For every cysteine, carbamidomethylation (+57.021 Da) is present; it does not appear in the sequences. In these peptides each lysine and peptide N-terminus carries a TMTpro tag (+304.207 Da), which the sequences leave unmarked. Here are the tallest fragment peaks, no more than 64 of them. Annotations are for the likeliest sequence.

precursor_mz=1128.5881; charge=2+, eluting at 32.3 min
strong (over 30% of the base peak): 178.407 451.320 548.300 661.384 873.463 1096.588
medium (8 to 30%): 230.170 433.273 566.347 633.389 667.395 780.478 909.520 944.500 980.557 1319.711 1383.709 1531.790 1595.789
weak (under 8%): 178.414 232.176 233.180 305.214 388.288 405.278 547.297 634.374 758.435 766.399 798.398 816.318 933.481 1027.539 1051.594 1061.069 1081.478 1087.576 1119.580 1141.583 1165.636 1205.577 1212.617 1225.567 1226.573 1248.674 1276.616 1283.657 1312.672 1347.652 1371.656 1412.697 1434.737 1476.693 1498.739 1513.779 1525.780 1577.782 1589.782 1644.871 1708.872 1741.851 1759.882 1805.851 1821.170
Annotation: 451.320 (y1 +K), 566.347 (y2 +D), 667.395 (y3 +T), 780.478 (y4 +I), 909.520 (y5 +E), 980.557 (y6 +A), 1051.594 (y7 +A), 1165.636 (y8 +N), 1312.672 (y9 +M[Oxidation]), 1383.709 (y10 +A), 1498.739 (y11 +N[Deamidated]), 1595.789 (y12 +P), 798.398 (y12++), 1708.872 (y13 +L), 433.273 (b1 +Q), 548.300 (b2 +D), 661.384 (b3 +L), 758.435 (b4 +P), 873.463 (b5 +N[Deamidated]), 944.500 (b6 +A), 1205.577 (b8 +M[Oxidation]N), 1276.616 (b9 +A), 1347.652 (b10 +A), 1476.693 (b11 +E), 1589.782 (b12 +I), 1805.851 (b14 +TD), 1248.674 (y9-CH4SO), 1319.711 (y10-CH4SO), 1434.737 (y11-CH4SO), 1531.790 (y12-CH4SO), 1577.782 (y12-H2O), 766.399 (y12-CH4SO++), 1644.871 (y13-CH4SO), 1027.539 (b7-CH4SO), 1141.583 (b8-CH4SO), 1212.617 (b9-CH4SO), 1283.657 (b10-CH4SO), 1412.697 (b11-CH4SO), 1525.780 (b12-CH4SO), 1741.851 (b14-CH4SO), 405.278 (a1), 633.389 (a3), 1096.588 (precursor-CH4SO++), 1119.580 (precursor-H2O++), 305.214 (tag ion)
ID: QDLPN[Deamidated]AM[Oxidation]NAAEITDK [99%]
Precursor mass error: +0.7 ppm | Backbone bonds with an ion: 14 of 14 | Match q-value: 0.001

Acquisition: The sample originates from Homo sapiens. Protease for the digest: trypsin. Instrument and fragmentation method: Orbitrap Fusion Lumos, HCD.